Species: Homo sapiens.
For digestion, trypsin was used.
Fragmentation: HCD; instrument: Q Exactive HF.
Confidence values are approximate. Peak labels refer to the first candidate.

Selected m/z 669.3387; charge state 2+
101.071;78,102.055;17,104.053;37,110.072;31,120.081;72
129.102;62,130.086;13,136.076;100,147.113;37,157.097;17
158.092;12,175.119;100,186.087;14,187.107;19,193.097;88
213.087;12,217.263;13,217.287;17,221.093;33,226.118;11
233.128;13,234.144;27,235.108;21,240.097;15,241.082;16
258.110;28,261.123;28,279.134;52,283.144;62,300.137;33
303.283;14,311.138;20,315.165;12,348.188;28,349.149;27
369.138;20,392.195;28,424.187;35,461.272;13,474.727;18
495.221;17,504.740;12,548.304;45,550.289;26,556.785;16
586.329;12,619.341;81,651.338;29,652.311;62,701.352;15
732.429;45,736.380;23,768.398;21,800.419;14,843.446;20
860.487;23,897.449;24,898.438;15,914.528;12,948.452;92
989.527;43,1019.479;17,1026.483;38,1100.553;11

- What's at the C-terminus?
  Residue: lysine (K).

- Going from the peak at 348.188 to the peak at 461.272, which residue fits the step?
  A gap of 113.084 fits leucine or isoleucine (L/I), residue mass 113.084.

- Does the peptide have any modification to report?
  Nope.

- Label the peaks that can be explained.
  147.11 is y1 +K, 234.14 is y2 +S, 348.19 is y3 +N, 461.27 is y4 +L, 548.30 is y5 +S, 619.34 is y6 +A, 732.43 is y7 +I, 860.49 is y8 +Q, 989.53 is y9 +E, 221.09 is b2 +GY, 349.15 is b3 +Q, 129.10 is y1-H2O, 130.09 is y1-NH3, 1100.55 is y10-NH3, 550.29 is y10-H2O++, 193.10 is a2, 315.17 is internal-SLN, 101.07 is imm(Q), 102.06 is imm(E), 136.08 is imm(Y)

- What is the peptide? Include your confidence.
  GYQEQIASLNSK, probability 99%

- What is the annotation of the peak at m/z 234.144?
  The peak at m/z 234.144 is the ion y2, which here means the last 2 residues (SK), charge 1+.

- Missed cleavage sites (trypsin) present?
  Missed cleavages: none.